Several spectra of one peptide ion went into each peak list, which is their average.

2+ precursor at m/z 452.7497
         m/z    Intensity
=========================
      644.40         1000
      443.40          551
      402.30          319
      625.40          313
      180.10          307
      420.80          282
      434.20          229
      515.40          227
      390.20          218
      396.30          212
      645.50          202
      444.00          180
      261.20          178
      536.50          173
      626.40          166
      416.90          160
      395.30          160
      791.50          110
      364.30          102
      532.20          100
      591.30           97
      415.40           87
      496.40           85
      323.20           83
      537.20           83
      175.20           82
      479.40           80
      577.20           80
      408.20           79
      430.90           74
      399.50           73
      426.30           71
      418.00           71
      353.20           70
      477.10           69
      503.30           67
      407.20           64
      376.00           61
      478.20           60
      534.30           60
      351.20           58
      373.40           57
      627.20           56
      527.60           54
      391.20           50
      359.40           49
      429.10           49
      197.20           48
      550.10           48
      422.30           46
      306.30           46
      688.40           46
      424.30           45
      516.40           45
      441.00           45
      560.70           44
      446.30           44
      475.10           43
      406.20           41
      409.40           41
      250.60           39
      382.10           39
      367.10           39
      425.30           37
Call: IM(+15.99)EIGGIR
P(correct): 99%
Chemical formula: C38H69N11O12S
Intensity explained: 42%
Backbone bonds with an ion: 5 of 7
From protein: Structural maintenance of chromosomes protein 4 (cut3, P41004)
Location: 926-933
Species: Schizosaccharomyces pombe
Assignments:
m/z 175.20: y1
m/z 402.30: y4
m/z 515.40: y5
m/z 644.40: y6
m/z 791.50: y7
m/z 396.30: y7 2+
m/z 261.20: b2
m/z 390.20: b3
m/z 503.30: b4
m/z 443.40: precursor-H2O 2+
m/z 391.20: b3 M+1
m/z 516.40: y5 M+1
m/z 645.50: y6 M+1

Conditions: The sample was taken from Schizosaccharomyces pombe. Note that fragmentation was by CID. Low-resolution MS/MS; allow 0.5 m/z on fragment masses.